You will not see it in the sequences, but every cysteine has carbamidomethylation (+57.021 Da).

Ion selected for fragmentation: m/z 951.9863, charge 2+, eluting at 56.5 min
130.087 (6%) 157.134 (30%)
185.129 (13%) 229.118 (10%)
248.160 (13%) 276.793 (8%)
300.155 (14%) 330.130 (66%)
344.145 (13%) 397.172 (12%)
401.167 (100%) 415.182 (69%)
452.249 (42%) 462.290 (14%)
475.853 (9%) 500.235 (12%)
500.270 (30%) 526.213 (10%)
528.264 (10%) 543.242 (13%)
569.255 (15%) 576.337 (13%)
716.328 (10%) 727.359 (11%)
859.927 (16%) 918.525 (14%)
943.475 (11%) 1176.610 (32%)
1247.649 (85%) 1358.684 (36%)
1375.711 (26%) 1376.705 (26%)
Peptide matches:
1) ALDDLQAEEDKVNTLTK (prob. 99%)
Modifications: none | Elemental formula: C80H135N21O32 | Calculated monoisotopic mass: 1901.9582 Da | Share of listed intensity explained: 72% | Cleavages seen: 10 of 16 | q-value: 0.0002 | Measured neutral mass: 1901.958 Da | Specificity: one end was not made by the enzyme
Peak labels:
y1-NH3	130.087
a2	157.134
b2	185.129
internal-LD	229.118
y2	248.160
b3	300.155
internal-AEE	330.130
internal-LDD	344.145
b4-H2O	397.172
b4	415.182
y4	462.290
a5	500.270
b5	528.264
y5	576.337
b7	727.359
y15²⁺	859.927
y8	918.525
prec-NH3²⁺	943.475
y10	1176.610
y11	1247.649
y12-NH3	1358.684
y12	1375.711
y12 13C	1376.705

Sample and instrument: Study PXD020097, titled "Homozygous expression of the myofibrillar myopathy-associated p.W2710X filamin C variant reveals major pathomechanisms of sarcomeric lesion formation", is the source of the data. Species: Mus musculus. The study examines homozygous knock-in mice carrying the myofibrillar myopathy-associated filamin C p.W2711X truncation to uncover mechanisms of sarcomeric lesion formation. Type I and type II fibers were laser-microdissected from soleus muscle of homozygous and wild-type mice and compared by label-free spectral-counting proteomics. Sample conditions: material: soleus muscle fiber sarcoplasm, laser-microdissected; extract: tryptic digest. The protein sample was treated with trypsin for digestion. Which instrument? Q Exactive.